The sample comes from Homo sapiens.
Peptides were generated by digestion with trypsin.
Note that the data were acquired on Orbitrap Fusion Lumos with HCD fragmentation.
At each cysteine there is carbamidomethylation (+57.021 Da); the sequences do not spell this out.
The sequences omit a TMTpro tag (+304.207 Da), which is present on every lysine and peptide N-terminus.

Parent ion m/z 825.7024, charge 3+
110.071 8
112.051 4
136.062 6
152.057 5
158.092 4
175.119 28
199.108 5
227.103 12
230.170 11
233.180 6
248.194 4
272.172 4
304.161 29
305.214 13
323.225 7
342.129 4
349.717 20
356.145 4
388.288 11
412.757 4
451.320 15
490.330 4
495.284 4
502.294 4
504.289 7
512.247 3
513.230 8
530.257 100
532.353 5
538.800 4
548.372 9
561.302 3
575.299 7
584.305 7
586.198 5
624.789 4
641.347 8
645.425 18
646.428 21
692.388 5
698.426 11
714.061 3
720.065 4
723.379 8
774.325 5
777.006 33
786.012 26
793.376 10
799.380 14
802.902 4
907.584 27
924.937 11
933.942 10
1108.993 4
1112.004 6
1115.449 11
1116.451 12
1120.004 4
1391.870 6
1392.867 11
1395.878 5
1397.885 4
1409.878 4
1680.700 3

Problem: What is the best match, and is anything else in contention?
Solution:
  ARPS(+79.97)PGHCLPEDEDPEER	99%

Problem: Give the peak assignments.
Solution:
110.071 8 Imm-H
112.051 4 unknown
136.062 6 unknown
152.057 5 unknown
158.092 4 y1-17
175.119 28 y1
199.108 5 unknown
227.103 12 unknown
230.170 11 unknown
233.180 6 unknown
248.194 4 unknown
272.172 4 unknown
304.161 29 y2
305.214 13 whole tag
323.225 7 unknown
342.129 4 int PED
349.717 20 b4-98(2+)
356.145 4 int PEE
388.288 11 unknown
412.757 4 unknown
451.320 15 unknown
490.330 4 unknown
495.284 4 b7-98(2+)
502.294 4 unknown
504.289 7 unknown
512.247 3 y4-18
513.230 8 y4-17
530.257 100 y4
532.353 5 b2
538.800 4 unknown
548.372 9 unknown
561.302 3 unknown
575.299 7 b8-98(2+)
584.305 7 unknown
586.198 5 int PEDED
624.789 4 unknown
641.347 8 unknown
645.425 18 unknown
646.428 21 unknown
692.388 5 unknown
698.426 11 b4-98
714.061 3 unknown
720.065 4 unknown
723.379 8 unknown
774.325 5 y6
777.006 33 unknown
786.012 26 unknown
793.376 10 unknown
799.380 14 unknown
802.902 4 unknown
907.584 27 unknown
924.937 11 unknown
933.942 10 unknown
1108.993 4 unknown
1112.004 6 unknown
1115.449 11 y9
1116.451 12 y9 13C
1120.004 4 unknown
1391.870 6 unknown
1392.867 11 unknown
1395.878 5 unknown
1397.885 4 unknown
1409.878 4 unknown
1680.700 3 unknown

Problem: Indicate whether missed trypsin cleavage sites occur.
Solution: No, none.

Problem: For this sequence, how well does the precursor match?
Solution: The theoretical m/z is 825.7025, which gives an error of -0.2 ppm.

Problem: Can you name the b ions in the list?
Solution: b2.